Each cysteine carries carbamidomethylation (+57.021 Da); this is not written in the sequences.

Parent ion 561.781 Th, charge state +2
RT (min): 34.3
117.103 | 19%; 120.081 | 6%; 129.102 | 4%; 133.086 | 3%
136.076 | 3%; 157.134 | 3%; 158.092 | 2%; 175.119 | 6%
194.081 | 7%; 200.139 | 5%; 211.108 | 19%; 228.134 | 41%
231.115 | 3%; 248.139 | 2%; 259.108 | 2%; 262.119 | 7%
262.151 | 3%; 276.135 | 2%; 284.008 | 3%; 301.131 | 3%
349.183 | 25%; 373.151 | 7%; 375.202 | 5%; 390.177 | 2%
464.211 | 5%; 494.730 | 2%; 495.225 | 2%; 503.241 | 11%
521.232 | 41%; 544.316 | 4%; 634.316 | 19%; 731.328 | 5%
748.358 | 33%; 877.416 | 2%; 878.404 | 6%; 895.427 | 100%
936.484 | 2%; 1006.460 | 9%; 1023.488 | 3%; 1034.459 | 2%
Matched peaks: 175.119 y1; 262.151 y2; 349.183 y3; 464.211 y4; 521.232 y5; 634.316 y6; 748.358 y7; 895.427 y8; 1023.488 y9; 228.134 b2; 375.202 b3; 158.092 y1-NH3; 731.328 y7-NH3; 877.416 y8-H2O; 878.404 y8-NH3; 1006.460 y9-NH3; 503.241 y9-H2O(2+); 211.108 b2-NH3; 200.139 a2; 248.139 internal QF-CO; 262.119 internal FN; 276.135 internal QF; 390.177 internal QFN; 120.081 F immonium
Shortlist:
* VQFNLGN[Deamidated]SSR (99%)
PTMs: deamidation on N7; Molecular formula: C47H75N15O17; Theoretical neutral mass: 1121.5465 Da; Precursor neutral mass: 1121.547 Da

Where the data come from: Origin (species): Homo sapiens. The peptides result from digestion with trypsin. The fragments were produced by HCD.